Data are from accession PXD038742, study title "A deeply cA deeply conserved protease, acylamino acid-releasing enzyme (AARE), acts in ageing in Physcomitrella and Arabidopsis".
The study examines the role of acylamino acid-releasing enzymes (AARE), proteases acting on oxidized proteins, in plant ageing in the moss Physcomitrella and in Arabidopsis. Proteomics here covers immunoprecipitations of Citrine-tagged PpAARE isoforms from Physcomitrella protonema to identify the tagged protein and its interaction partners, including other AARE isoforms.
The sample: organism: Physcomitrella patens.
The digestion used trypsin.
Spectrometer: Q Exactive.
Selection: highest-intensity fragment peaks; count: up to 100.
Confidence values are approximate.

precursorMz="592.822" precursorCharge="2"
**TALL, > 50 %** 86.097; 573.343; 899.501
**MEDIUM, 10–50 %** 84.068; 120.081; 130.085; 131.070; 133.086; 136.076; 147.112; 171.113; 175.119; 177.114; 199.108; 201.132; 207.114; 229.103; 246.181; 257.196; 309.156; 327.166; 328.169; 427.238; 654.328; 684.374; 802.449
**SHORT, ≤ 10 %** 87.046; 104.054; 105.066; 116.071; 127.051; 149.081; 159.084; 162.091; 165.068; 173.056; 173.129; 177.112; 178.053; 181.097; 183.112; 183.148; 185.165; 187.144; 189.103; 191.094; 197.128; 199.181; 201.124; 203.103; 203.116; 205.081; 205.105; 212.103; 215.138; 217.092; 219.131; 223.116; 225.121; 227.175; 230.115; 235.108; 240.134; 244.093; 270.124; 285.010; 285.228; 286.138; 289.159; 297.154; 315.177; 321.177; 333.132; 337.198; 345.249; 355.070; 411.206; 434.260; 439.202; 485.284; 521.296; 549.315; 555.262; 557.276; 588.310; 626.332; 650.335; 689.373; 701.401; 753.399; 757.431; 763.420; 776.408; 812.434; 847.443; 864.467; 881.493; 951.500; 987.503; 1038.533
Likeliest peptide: GDLPTQPMVVK
Posterior probability: 99%
PTMs: none
Elemental formula: C52H89N13O16S
Share of listed intensity explained: 46%
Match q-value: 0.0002
Interpreted peaks:
86.097	Imm-L/I
104.054	Imm-M
130.085	y1-NH3
147.112	y1
173.056	b2
246.181	y2
286.138	b3
309.156	int. PTQ-H2O
327.166	int. PTQ
328.169	int. PMV
345.249	y3
427.238	int. PMVV
555.262	int. PTQPM
573.343	y5
654.328	int. PTQPMV
684.374	y6-NH3
701.401	y6
802.449	y7
881.493	y8-H2O
899.501	y8
1038.533	b10